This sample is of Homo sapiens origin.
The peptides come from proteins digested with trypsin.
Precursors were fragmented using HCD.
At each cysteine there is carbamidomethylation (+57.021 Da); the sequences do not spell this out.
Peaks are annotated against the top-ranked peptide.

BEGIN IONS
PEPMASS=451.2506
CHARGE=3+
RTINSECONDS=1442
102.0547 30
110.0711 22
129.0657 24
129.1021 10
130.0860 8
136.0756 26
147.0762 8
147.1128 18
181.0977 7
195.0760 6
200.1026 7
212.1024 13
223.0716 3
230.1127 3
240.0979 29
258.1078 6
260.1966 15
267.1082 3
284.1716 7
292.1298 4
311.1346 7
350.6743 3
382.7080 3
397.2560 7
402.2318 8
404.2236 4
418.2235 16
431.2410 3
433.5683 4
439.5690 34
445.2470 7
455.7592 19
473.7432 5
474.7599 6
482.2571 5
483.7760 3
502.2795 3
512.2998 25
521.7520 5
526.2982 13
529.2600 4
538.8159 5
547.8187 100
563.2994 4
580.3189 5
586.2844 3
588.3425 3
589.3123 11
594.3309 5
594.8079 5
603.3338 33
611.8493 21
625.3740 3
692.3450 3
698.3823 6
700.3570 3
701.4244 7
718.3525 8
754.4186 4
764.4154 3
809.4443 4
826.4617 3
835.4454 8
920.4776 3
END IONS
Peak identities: 147.1128 = y1 +K; 260.1966 = y2 +L; 397.2560 = y3 +H; 526.2982 = y4 +E; 455.7592 = y7++ +REV; 512.2998 = y8++ +L; 547.8187 = y9++ +A; 611.8493 = y10++ +Q; 258.1078 = b2 +EQ; 129.1021 = y1-H2O; 130.0860 = y1-NH3; 538.8159 = y9-H2O++; 603.3338 = y10-NH3++; 240.0979 = b2-H2O; 311.1346 = b3-H2O; 580.3189 = b5-H2O; 594.8079 = b10-NH3++; 102.0547 = a1; 230.1127 = a2; 445.2470 = precursor-H2O+++; 200.1026 = internal QA; 267.1082 = internal EH; 110.0711 = H immonium
Proposed peptide: EQALREVEHLK
Probability: 99%
Other candidates: nothing close
PTMs: none | Molecular formula: C58H98N18O19 | Theoretical neutral mass: 1350.7256 Da | Explained intensity: 58% | Cleavages seen: 8 of 10 | Order not fixed by the main ion series: R5-V7